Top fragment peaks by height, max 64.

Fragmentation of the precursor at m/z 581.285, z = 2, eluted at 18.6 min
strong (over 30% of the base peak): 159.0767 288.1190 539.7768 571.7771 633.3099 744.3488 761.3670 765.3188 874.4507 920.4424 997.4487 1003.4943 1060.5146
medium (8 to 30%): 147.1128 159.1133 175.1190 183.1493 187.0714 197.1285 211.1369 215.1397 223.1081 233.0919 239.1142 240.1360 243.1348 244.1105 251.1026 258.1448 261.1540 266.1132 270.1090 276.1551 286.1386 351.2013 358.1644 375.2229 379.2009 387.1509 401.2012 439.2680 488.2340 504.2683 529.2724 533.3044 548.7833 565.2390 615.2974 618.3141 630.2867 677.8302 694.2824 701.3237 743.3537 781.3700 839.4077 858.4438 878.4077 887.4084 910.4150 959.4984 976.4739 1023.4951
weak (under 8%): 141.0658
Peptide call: TGELQEEVEK
Reliability: 99%
Also possible: nothing close
Chemical formula: C48H80N12O21 | Monoisotopic mass: 1160.5561 Da | Explained intensity: 49% | Bonds covered: 9 of 9 | Observed mass: 1160.555 Da
Fragment ions: 874.4507 = y7; 761.3670 = y6; 288.1190 = b3; 633.3099 = y5; 159.0767 = b2; 997.4487 = b9-H2O; 1003.4943 = y8; 1060.5146 = y9; 258.1448 = y2-H2O; 147.1128 = y1; 215.1397 = internal-EL-CO; 276.1551 = y2; 187.0714 = internal-GE; 504.2683 = y4; 375.2229 = y3; 743.3537 = y6-H2O; 243.1348 = internal-EL; 401.2012 = b4; 387.1509 = internal-QEE; 270.1090 = b3-H2O; 615.2974 = y5-H2O; 141.0658 = b2-H2O

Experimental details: Source organism: Arabidopsis thaliana. Affinity purification coupled to mass spectrometry in Arabidopsis cell suspension cultures was used to define the composition of the outer kinetochore KMN complex in plants. DSN1, CSM1 (N- and C-terminal GSrhino fusions) and KNL1 (N-terminal fusion) served as baits, each purified in triplicate. Interactors were filtered against a large control AP-MS dataset of non-related baits. Conditions of this sample: material: cell suspension culture; extract: GSrhino affinity purification, on-bead digest. Proteolysis was carried out with trypsin. The mass spectrometer was Q Exactive.